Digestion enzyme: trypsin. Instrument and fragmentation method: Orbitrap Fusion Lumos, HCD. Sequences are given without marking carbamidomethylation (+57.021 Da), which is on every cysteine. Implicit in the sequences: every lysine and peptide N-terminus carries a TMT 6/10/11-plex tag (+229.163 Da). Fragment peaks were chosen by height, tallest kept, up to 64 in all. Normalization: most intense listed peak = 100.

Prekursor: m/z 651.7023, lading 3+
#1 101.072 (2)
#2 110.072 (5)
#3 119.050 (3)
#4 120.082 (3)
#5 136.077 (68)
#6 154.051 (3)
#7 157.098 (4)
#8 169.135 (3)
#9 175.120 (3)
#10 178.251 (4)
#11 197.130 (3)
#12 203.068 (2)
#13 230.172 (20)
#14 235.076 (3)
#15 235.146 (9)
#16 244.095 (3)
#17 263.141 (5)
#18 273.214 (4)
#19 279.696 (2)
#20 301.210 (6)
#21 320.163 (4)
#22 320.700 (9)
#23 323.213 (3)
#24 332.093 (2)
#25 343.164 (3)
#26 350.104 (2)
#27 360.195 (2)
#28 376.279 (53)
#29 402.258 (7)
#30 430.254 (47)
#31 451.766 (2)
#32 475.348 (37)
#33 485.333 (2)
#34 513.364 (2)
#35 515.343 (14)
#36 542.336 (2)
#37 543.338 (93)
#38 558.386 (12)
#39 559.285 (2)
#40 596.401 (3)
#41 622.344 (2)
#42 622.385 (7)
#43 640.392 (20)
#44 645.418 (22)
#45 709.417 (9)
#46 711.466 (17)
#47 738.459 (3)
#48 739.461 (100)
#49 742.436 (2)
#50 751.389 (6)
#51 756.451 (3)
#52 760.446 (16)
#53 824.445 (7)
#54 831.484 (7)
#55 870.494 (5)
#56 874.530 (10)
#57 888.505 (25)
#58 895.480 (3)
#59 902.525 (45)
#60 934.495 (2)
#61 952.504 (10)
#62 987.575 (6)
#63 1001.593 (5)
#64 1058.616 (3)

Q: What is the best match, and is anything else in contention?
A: AQ[+0.9840]IPVYVGADSM[+15.9949]VK - 0.99

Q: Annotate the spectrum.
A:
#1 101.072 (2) [none]
#2 110.072 (5) [none]
#3 119.050 (3) [none]
#4 120.082 (3) [none]
#5 136.077 (68) [imm Y]
#6 154.051 (3) [none]
#7 157.098 (4) [VG internal]
#8 169.135 (3) [PV-CO internal]
#9 175.120 (3) [none]
#10 178.251 (4) [none]
#11 197.130 (3) [PV internal]
#12 203.068 (2) [DS internal]
#13 230.172 (20) [intact tag]
#14 235.076 (3) [SM[+15.9949] internal]
#15 235.146 (9) [VY-CO internal]
#16 244.095 (3) [GAD internal]
#17 263.141 (5) [VY internal]
#18 273.214 (4) [a1]
#19 279.696 (2) [none]
#20 301.210 (6) [b1]
#21 320.163 (4) [YVG internal]
#22 320.700 (9) [none]
#23 323.213 (3) [none]
#24 332.093 (2) [DSM[+15.9949]-H2O internal]
#25 343.164 (3) [VGAD internal]
#26 350.104 (2) [DSM[+15.9949] internal]
#27 360.195 (2) [PVY internal]
#28 376.279 (53) [y1]
#29 402.258 (7) [a2]
#30 430.254 (47) [b2]
#31 451.766 (2) [none]
#32 475.348 (37) [y2]
#33 485.333 (2) [none]
#34 513.364 (2) [none]
#35 515.343 (14) [a3]
#36 542.336 (2) [none]
#37 543.338 (93) [b3]
#38 558.386 (12) [y3-CH4SO]
#39 559.285 (2) [none]
#40 596.401 (3) [none]
#41 622.344 (2) [none]
#42 622.385 (7) [y3]
#43 640.392 (20) [b4]
#44 645.418 (22) [y4-CH4SO]
#45 709.417 (9) [y4]
#46 711.466 (17) [a5]
#47 738.459 (3) [none]
#48 739.461 (100) [b5]
#49 742.436 (2) [none]
#50 751.389 (6) [none]
#51 756.451 (3) [none]
#52 760.446 (16) [y5-CH4SO]
#53 824.445 (7) [y5]
#54 831.484 (7) [y6-CH4SO]
#55 870.494 (5) [none]
#56 874.530 (10) [a6]
#57 888.505 (25) [y7-CH4SO]
#58 895.480 (3) [y6]
#59 902.525 (45) [b6]
#60 934.495 (2) [y7-H2O]
#61 952.504 (10) [y7]
#62 987.575 (6) [y8-CH4SO]
#63 1001.593 (5) [b7]
#64 1058.616 (3) [b8]

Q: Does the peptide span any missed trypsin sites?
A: The peptide contains none.